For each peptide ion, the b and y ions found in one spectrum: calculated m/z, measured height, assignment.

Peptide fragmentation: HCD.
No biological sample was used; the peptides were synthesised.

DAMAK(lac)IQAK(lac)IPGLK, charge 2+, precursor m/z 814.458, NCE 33
147.113 12 y1
187.071 8 b2
260.197 5 y2
317.218 4 y3
318.112 23 b3
389.149 14 b4
414.271 100 y4
527.355 11 y5
589.265 14 b5
702.349 5 b6
727.471 5 y6
798.508 12 y7
830.408 2 b7
901.445 4 b8
926.567 18 y8
1039.651 20 y9
1239.767 5 y10
1310.804 3 y11

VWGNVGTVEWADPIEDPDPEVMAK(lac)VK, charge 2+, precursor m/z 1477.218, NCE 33
147.113 11 y1
246.181 6 y2
286.155 15 b2
343.176 4 b3
446.297 15 y3
457.219 22 b4
517.334 20 y4
556.288 12 b5
613.309 5 b6
648.375 17 y5
714.357 5 b7
747.443 15 y6
813.425 4 b8
820.416 6 y14^2
942.468 4 b9
973.539 100 y8
1185.618 65 y10
1300.645 11 y11
1429.688 8 y12
1639.825 32 y14
1754.852 8 y15
1825.889 4 y16

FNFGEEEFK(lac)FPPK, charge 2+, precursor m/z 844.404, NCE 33
147.113 44 y1
244.166 28 y2
262.119 40 b2
341.218 100 y3
466.208 4 b4
488.287 9 y4
835.471 7 y6
964.514 3 y7
1093.556 4 y8
1279.620 5 y10

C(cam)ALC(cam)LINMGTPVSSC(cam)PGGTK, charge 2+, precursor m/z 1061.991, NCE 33
147.113 14 y1
232.075 34 b2
345.159 73 b3
459.256 100 y5
505.190 34 b4
618.274 20 b5
619.287 40 y6
706.319 15 y7
793.351 43 y8
989.472 80 y10
1147.541 38 y12
1392.625 34 y14